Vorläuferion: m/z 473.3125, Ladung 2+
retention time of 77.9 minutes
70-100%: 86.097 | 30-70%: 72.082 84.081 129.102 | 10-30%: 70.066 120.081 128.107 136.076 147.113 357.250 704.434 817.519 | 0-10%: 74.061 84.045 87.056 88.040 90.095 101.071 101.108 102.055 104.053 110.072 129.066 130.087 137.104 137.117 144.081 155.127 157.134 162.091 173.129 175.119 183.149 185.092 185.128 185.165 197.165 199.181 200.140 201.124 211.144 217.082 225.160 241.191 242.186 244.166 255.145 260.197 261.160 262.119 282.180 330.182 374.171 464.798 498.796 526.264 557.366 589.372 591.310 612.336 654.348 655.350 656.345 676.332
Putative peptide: KIFSLPIK, 99%
Modified residues: none | Calculated monoisotopic mass: 944.6059 Da | Precursor error: +4.8 ppm | Bonds covered: 6 of 7 | Precursor neutral mass: 944.610 Da | Stretches of unproven order: S4-L5
Assignments:
mz,ion
70.066,Imm-P
84.081,Imm-K-NH3
86.097,Imm-L/I
101.108,a1
120.081,Imm-F
129.102,y1-H2O
130.087,y1-NH3
147.113,y1
173.129,SL-CO internal
183.149,LP-CO internal
201.124,SL internal
211.144,LP internal
225.160,b2-NH3
242.186,b2
260.197,y2
261.160,IF internal
357.250,y3
464.798,prec-NH3++
557.366,y5
589.372,b5
704.434,y6
817.519,y7

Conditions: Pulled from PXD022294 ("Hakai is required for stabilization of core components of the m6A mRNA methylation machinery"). Sample from Drosophila melanogaster. The proteins had been digested by trypsin. The spectra come from Q Exactive Plus, and fragmentation was by HCD.